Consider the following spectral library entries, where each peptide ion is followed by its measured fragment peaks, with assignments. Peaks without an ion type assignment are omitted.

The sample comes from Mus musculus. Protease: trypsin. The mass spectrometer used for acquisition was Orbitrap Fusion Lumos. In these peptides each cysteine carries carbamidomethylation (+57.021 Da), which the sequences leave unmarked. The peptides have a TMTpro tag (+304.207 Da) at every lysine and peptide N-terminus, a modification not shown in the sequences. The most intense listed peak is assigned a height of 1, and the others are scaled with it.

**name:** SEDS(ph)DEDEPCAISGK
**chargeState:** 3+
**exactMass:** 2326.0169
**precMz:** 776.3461
Ion m/z	Rel. Int.	label
305.21	0.34	whole tag
329.13	0.21	int. PCA
392.25	0.07	b1
451.32	0.51	y1
508.34	0.39	y2
521.29	0.09	b2
595.37	1.00	y3
636.32	0.09	b3
708.46	0.24	y4
779.49	0.12	y5
820.36	0.14	b5-H3PO4
939.53	0.07	y6
949.41	0.19	b6-H3PO4
1036.58	0.16	y7
1064.43	0.49	b7-H3PO4
1162.41	0.12	b7
1193.48	0.44	b8-H3PO4
1291.45	0.39	b8
Conf.: secure, 99%